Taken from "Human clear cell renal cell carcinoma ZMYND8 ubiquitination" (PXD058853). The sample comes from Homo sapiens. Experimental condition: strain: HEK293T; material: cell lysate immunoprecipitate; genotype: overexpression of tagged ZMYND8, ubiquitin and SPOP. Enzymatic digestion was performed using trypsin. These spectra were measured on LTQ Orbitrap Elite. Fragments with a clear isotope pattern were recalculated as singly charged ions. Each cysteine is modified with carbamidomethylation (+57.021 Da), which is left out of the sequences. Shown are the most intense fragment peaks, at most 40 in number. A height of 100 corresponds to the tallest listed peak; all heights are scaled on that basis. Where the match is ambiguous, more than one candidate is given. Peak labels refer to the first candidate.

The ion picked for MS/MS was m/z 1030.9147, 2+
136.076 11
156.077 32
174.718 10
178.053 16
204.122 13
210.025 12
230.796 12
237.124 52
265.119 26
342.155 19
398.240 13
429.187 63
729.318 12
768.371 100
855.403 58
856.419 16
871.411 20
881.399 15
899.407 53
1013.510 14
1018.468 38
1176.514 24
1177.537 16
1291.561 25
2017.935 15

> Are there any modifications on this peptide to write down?
No.

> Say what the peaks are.
ion	m/z
y1	156.08
y2	342.16
y3	429.19
y6	768.37
y7	855.40
y8	1018.47
y10	1176.51
y11	1291.56
b2	265.12
a2	237.12
Imm-Y	136.08

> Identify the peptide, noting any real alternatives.
TYSECEDGTYSPEISWH 99%

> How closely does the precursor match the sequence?
Calc. m/z 1030.9126, error +2.1 ppm.

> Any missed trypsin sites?
None present.